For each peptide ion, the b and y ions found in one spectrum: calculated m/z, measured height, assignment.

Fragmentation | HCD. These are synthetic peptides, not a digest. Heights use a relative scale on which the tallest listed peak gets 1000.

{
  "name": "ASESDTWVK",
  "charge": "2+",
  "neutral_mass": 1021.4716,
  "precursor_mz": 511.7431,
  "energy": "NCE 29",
  "m_z": [147.113, 159.076, 246.181, 432.261, 476.225, 533.308, 591.226, 648.335, 735.367, 777.305, 864.410, 951.442],
  "rel_int": [240, 350, 170, 120, 30, 270, 30, 180, 1000, 20, 700, 270],
  "assignment": ["y1", "b2", "y2", "y3", "y8^2+", "y4", "b6", "y5", "y6", "b7", "y7", "y8"]
}

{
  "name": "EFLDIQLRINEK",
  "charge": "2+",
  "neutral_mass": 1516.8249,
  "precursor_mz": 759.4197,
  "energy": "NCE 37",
  "m_z": [147.113, 276.155, 277.118, 390.198, 450.767, 503.282, 505.229, 507.309, 564.824, 621.364, 659.383, 694.898, 772.468, 900.526, 1013.610, 1015.557, 1128.637, 1241.721, 1371.727],
  "rel_int": [210, 110, 770, 230, 30, 100, 150, 160, 60, 90, 250, 50, 590, 860, 750, 80, 1000, 500, 30],
  "assignment": ["y1", "y2", "b2", "y3", "y7^2+", "y4", "b4", "y8^2+", "b9^2+", "y10^2+", "y5", "y11^2+", "y6", "y7", "y8", "b8", "y9", "y10", "b11"]
}

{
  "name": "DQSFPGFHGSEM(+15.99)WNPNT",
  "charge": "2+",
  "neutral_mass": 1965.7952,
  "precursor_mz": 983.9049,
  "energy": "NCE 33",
  "m_z": [234.108, 244.093, 331.125, 331.161, 445.204, 575.246, 778.319, 779.336, 916.395, 973.416, 1060.448, 1189.491, 1336.526, 1522.606],
  "rel_int": [200, 410, 180, 1000, 70, 20, 20, 20, 110, 60, 30, 70, 50, 20],
  "assignment": ["y2", "b2", "b3", "y3", "y4", "b5", "y6", "b7", "b8", "b9", "b10", "b11", "b12", "b13"]
}

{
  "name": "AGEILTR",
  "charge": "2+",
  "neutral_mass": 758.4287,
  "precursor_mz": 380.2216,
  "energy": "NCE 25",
  "m_z": [129.066, 175.119, 251.671, 258.108, 276.167, 371.193, 389.251, 502.335, 631.377, 688.399],
  "rel_int": [360, 130, 40, 460, 360, 60, 1000, 870, 330, 480],
  "assignment": ["b2", "y1", "y4^2+", "b3", "y2", "b4", "y3", "y4", "y5", "y6"]
}